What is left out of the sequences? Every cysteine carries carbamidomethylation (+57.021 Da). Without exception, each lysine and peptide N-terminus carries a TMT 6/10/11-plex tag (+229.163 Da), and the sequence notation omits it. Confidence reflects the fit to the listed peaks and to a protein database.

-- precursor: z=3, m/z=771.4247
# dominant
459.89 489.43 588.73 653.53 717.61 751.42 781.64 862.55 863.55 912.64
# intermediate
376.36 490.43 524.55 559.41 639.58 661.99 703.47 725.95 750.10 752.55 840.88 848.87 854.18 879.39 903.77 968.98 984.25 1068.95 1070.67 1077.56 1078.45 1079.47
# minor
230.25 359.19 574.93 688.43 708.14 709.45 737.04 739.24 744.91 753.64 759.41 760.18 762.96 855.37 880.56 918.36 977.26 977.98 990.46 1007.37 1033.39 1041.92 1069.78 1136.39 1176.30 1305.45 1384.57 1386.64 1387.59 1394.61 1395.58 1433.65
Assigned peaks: 376.36 = y1, 459.89 = b4^2, 489.43 = y2, 490.43 = y2 iso1, 524.55 = b5^2, 588.73 = y3 or b6^2, 653.53 = b7^2, 688.43 = a2, 717.61 = b8^2, 751.42 = y4, 752.55 = y4 iso1, 781.64 = b9^2, 854.18 = b10-H2O^2, 862.55 = y5-NH3 or b10^2, 879.39 = y5, 880.56 = y5 iso1, 903.77 = b11-H2O^2, 912.64 = b11^2, 918.36 = b4, 977.98 = y12^2, 1394.61 = y9, 1395.58 = y9 iso1, 1433.65 = b8
Best hit: EKSDEEEQQYVIK
Probability correct: 99%
Alternatives: nothing close
Chemical formula: C93[13C]12H169N20[15N]3O34 | Mass error: +0.3 ppm | Intensity explained: 62% | Backbone bonds with an ion: 8 of 12 | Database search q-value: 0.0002 | Species: Homo sapiens | Measured neutral mass: 2311.252 Da | Order not fixed by the main ion series: K2-D4, Y10-V11

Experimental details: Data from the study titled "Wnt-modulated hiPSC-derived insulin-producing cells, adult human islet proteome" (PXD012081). Organism of origin: Homo sapiens. Experimental condition: run type: fraction series; material: hiPSC-derived pancreatic endocrine cells and adult pancreatic islets (mixed in TMT pool); extract: basic pH reversed-phase peptide fraction. Digested with trypsin. Spectra were acquired by CID fragmentation; the instrument was Orbitrap Fusion. Fragments were measured at unit resolution, so match them within 0.5 m/z.